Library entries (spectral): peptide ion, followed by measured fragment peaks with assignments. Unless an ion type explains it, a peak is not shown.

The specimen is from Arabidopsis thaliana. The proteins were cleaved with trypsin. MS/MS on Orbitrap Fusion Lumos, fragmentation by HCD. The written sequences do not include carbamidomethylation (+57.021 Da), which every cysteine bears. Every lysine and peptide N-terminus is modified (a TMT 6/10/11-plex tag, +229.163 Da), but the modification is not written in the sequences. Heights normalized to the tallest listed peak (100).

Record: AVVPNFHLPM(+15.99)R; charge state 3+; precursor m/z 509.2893
{110.071, 54} immonium H
{120.081, 32} immonium F
{175.119, 29} y1
{230.170, 15} whole tag
{301.208, 11} b1
{303.180, 4} y5-CH4SO++
{335.179, 5} y5++
{355.209, 50} y3-CH4SO
{372.282, 7} a2
{400.277, 50} b2
{419.208, 32} y3
{468.294, 37} y4-CH4SO
{471.350, 12} a3
{487.956, 20} parent-CH4SO+++
{489.276, 6} b7-NH3++
{497.787, 18} b7++
{499.345, 100} b3
{532.292, 18} y4
{554.328, 5} b8++
{605.352, 35} y5-CH4SO
{669.350, 12} y5
{682.441, 7} a5
{710.440, 52} b5
{752.418, 13} y6-CH4SO
{829.513, 17} a6
{857.508, 40} b6
{866.463, 6} y7-CH4SO
{963.516, 9} y8-CH4SO
ID confidence: confident, 98%

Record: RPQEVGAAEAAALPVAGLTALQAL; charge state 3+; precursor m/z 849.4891
{132.102, 2} y1
{169.134, 8} internal PV-CO
{173.093, 1} internal TA
{197.129, 9} internal PV
{200.103, 3} internal QA
{211.145, 2} internal LP
{230.170, 5} whole tag
{242.150, 8} internal LQ
{268.166, 12} internal PVA
{313.188, 6} y3-H2O
{325.188, 17} internal PVAG
{343.199, 2} internal AGLT
{381.250, 2} internal ALPV
{386.272, 2} b1
{414.235, 3} internal TALQ
{438.272, 3} internal PVAGL
{519.800, 5} b8++
{539.321, 2} internal PVAGLT
{584.322, 16} b9++
{619.840, 23} b10++
{655.359, 45} b11++
{690.877, 100} b12++
{747.420, 80} b13++
{795.947, 2} b14++
{845.478, 11} b15++
{881.000, 7} b16++
{909.511, 16} b17++
{966.042, 2} b18++
{1007.572, 4} b19-H2O++
{1167.631, 2} b9
{1238.670, 2} b10
{1309.706, 3} b11
{1380.747, 8} b12
{1465.835, 3} a13
{1493.829, 16} b13
ID confidence: confident, 99%

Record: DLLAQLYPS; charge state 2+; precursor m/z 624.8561
{136.076, 39} immonium Y
{185.092, 2} y2-H2O
{200.103, 5} internal AQ
{203.103, 82} y2
{230.171, 9} whole tag
{233.129, 2} internal YP-CO
{261.124, 2} internal YP
{345.198, 7} b1
{366.167, 3} y3
{430.288, 3} a2
{458.282, 16} b2
{543.367, 3} a3
{571.367, 38} b3
{614.409, 2} a4
{642.404, 40} b4
{742.467, 13} a5
{770.462, 100} b5
{855.552, 6} a6
{866.525, 1} b6-NH3
{883.547, 37} b6
{1018.613, 3} a7
{1046.610, 6} b7
ID confidence: confident, 99%

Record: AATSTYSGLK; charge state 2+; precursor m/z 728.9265
{230.170, 100} whole tag
{273.213, 26} a1
{301.208, 34} b1
{344.250, 13} a2
{372.245, 29} b2
{376.276, 50} y1
{445.299, 6} a3
{473.293, 21} b3
{489.360, 12} y2
{532.329, 3} a4
{542.312, 5} b4-H2O
{546.382, 26} y3
{560.325, 16} b4
{633.414, 31} y4
{643.362, 10} b5-H2O
{661.373, 22} b5
{719.921, 23} parent-H2O++
{796.477, 25} y5
{806.419, 5} b6-H2O
{824.437, 20} b6
{883.474, 7} a7
{897.525, 20} y6
{911.468, 19} b7
{950.478, 5} b8-H2O
{968.489, 23} b8
{984.557, 21} y7
{1053.581, 7} a9
{1081.573, 21} b9
{1085.604, 25} y8
{1156.641, 25} y9
ID confidence: confident, 99%